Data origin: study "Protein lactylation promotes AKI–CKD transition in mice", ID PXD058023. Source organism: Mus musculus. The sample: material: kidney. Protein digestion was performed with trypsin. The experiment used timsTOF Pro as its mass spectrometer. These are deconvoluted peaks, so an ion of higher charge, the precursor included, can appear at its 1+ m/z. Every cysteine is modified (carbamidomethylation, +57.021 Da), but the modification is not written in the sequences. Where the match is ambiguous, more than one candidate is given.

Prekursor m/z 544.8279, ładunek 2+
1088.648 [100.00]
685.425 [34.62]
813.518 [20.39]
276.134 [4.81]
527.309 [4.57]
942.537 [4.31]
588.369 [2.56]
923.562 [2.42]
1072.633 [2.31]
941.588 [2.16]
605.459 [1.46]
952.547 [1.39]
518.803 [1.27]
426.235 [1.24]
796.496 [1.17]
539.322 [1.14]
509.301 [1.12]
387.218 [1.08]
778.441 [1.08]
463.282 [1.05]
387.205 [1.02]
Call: FQKPK(+72.02)QLK
Posterior probability: 70%
Close rivals: none found
Observed mass: 1087.641 Da
Peak annotations:
1088.648 → precursor
685.425 → y5
813.518 → y6
276.134 → b2
942.537 → b7
588.369 → y4
941.588 → y7
426.235 → int PK(+72.02)Q
796.496 → y6-NH3
539.322 → int PK(+72.02)QL
387.205 → b3-NH3